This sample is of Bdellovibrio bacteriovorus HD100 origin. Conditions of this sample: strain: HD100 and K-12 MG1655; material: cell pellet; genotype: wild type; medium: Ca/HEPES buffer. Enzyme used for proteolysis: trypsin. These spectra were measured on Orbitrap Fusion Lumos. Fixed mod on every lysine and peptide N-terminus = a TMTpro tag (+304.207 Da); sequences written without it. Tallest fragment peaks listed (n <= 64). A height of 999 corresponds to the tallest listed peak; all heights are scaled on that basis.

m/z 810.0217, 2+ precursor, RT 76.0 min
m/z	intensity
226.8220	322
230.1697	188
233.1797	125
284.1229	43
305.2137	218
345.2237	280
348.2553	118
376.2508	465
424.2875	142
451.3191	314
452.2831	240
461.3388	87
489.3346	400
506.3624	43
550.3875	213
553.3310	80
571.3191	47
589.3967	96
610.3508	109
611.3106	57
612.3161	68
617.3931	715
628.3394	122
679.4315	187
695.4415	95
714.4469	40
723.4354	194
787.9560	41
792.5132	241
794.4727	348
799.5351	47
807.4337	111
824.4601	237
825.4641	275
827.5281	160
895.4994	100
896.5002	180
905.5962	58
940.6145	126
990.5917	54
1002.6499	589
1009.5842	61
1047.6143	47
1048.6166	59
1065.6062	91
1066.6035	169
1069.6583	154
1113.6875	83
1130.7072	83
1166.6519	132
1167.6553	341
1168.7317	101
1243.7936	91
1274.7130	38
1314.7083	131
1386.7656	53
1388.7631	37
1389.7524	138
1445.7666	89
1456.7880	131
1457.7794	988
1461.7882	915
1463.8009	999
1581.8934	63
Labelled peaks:
ion	m/z
tag ion	305.2137
a1	348.2553
b1	376.2508
y1	451.3191
int. IQPI	452.2831
a2	461.3388
b2	489.3346
y2	550.3875
a3	589.3967
b3	617.3931
y3	679.4315
b4	714.4469
y4	792.5132
a5	799.5351
b5	827.5281
y5	905.5962
b6	940.6145
y6	1002.6499
b7	1069.6583
y7-NH3	1113.6875
y7	1130.7072
b8	1168.7317
y8	1243.7936
Proposed peptide: AIQPILEVK [secure]
PTMs: only the fixed ones
Molecular formula: C63[13C]14H133N13[15N]4O19
Theoretical neutral mass: 1618.0315 Da
Error: -1.6 ppm
Matched intensity: 38%
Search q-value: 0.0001
Stretches of unproven order: none
Likely also present: FTGLAPVGPEGLR, charge 2, m/z 809.47; its peaks: y3 345.2237, b2 553.3310, y5 571.3191, b3 610.3508, y6 628.3394, b4 723.4354, b5 794.4727, y8 824.4601, y9 895.4994, b7 990.5917, b8 1047.6143, y11 1065.6062, y12 1166.6519